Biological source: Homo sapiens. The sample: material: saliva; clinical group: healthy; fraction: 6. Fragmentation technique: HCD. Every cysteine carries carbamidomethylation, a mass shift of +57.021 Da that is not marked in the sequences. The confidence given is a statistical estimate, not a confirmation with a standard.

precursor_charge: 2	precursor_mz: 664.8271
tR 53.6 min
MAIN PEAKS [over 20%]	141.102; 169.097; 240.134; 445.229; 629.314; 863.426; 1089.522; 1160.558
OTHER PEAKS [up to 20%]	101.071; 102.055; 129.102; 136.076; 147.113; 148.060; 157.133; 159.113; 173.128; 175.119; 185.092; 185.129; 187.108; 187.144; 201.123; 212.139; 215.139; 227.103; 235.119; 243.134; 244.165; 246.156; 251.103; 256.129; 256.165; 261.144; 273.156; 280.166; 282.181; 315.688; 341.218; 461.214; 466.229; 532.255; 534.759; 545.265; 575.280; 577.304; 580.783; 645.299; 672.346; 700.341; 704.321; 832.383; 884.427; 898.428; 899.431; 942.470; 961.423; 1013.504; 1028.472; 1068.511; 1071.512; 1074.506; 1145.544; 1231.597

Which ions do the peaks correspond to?
b2 = 169.097 | b3 = 240.134 | y10 = 1089.522 | a2 = 141.102 | y8 = 863.426 | y6 = 629.314 | y4 = 445.229 | y11 = 1160.558 | y12 = 1231.597 | b7 = 700.341 | y1 = 148.060 | internal-PEPH = 461.214 | y2 = 261.144 | y10(2+) = 545.265 | b5 = 466.229 | b9 = 884.427 | internal-SL-CO = 173.128 | internal-PH = 235.119 | internal-PE = 227.103 | internal-PS = 185.092 | internal-SL = 201.123 | b11(2+) = 534.759 | internal-PEPHPS = 645.299 | y2-H2O = 243.134 | a7 = 672.346 | imm. E = 102.055 | a3 = 212.139 | y11(2+) = 580.783 | b11 = 1068.511 | y10-H2O = 1071.512

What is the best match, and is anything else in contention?
PAAPEPHPSPSLE
Posterior probability: 0.99
Alternative assignments: -

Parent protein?
Proline-rich protein 27 (PRR27, Q6MZM9), residues 203 to 215.

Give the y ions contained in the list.
y1, y2, y4, y6, y8, y10, y11 and y12.

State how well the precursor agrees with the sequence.
A theoretical m/z of 664.8277 puts the error at -0.9 ppm.

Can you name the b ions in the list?
b2, b3, b5, b7, b9 and b11.